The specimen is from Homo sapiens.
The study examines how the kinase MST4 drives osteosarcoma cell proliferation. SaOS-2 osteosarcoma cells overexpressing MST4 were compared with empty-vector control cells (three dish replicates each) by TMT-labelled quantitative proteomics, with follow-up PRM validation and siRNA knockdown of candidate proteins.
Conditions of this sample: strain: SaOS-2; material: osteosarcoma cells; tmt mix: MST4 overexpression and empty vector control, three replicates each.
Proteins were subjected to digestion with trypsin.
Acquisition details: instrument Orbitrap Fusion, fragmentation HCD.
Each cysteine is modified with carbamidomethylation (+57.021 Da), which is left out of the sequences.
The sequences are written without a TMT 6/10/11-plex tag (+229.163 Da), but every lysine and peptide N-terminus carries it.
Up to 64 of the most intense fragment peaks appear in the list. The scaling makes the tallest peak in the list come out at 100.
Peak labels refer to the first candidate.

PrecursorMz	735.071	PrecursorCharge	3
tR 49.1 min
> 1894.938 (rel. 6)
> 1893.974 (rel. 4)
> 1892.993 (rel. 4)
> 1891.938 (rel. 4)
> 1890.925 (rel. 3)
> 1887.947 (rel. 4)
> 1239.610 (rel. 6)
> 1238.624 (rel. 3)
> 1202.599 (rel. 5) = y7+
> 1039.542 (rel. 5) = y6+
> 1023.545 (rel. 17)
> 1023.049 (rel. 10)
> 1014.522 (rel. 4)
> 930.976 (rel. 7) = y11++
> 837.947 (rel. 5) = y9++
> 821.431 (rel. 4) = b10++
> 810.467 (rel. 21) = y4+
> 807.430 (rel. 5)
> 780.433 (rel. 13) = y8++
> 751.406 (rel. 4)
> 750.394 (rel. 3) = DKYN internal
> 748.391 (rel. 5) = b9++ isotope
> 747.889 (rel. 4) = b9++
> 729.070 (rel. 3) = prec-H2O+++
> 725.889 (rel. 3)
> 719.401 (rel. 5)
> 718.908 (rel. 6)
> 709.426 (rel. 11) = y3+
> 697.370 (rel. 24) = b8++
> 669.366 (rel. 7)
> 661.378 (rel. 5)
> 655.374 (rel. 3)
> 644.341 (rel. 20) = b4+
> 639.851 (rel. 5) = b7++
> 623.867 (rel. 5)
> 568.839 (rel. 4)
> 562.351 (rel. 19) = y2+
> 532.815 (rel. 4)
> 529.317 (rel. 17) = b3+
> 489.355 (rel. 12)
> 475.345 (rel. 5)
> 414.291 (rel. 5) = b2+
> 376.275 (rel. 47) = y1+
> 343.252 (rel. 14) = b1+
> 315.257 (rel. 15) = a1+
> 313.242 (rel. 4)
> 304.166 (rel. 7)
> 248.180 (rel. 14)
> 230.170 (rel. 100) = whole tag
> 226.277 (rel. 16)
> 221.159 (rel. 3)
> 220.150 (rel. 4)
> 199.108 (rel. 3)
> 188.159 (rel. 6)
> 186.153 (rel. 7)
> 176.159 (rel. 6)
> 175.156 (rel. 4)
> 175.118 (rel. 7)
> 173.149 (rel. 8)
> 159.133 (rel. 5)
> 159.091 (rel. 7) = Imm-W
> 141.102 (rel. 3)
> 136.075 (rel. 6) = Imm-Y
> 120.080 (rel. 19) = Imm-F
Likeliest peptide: IADDKYNDTFWK
How sure: 99%
PTMs: only the fixed ones | Monoisotopic mass: 2202.1930 Da | Bonds covered: 11 of 11 | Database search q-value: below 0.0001 | Organism: Homo sapiens | Observed mass: 2202.191 Da | Residues whose order the peaks leave open: none